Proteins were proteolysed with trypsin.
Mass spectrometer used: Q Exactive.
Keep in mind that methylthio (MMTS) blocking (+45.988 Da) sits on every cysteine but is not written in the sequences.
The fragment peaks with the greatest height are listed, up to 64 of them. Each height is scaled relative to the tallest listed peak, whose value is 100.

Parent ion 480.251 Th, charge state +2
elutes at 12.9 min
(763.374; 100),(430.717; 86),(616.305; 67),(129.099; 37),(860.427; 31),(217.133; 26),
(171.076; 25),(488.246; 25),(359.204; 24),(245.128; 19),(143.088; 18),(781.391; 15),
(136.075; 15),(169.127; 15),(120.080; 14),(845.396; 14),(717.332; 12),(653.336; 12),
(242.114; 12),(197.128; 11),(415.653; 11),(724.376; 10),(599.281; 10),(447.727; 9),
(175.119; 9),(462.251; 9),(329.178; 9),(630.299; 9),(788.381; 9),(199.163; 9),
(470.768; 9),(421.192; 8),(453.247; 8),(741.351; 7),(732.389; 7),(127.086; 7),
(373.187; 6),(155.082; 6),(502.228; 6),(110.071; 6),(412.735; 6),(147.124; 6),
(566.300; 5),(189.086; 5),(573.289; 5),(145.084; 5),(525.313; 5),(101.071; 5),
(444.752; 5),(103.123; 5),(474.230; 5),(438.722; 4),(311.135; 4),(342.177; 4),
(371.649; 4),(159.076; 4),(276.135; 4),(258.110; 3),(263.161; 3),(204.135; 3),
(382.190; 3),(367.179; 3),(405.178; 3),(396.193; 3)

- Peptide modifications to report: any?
  The answer is no.

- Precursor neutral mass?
  958.487 Da; that is (m/z − 1.00728) times 2.

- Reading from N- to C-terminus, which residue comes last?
  Arginine, written R.

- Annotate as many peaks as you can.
  - 175.119: y1
- 359.204: y3
- 488.246: y4
- 616.305: y5
- 763.374: y6
- 382.190: y6 2+
- 860.427: y7
- 430.717: y7 2+
- 197.128: b2
- 342.177: y3-NH3
- 599.281: y5-NH3
- 373.187: y6-H2O 2+
- 217.133: int. PF-CO
- 245.128: int. PF
- 258.110: int. QE
- 276.135: int. FQ
- 405.178: int. FQE
- 502.228: int. PFQE
- 101.071: Q immonium
- 120.080: F immonium

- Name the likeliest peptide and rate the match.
  VPFQEPSR, probability 0.99

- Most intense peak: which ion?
  For m/z 763.374, the assignment is y6: the last 6 residues (FQEPSR), charge 1+.

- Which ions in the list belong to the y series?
  y1, y3, y4, y5, y6 and y7.

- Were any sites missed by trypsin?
  Count: 0.

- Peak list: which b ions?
  b2.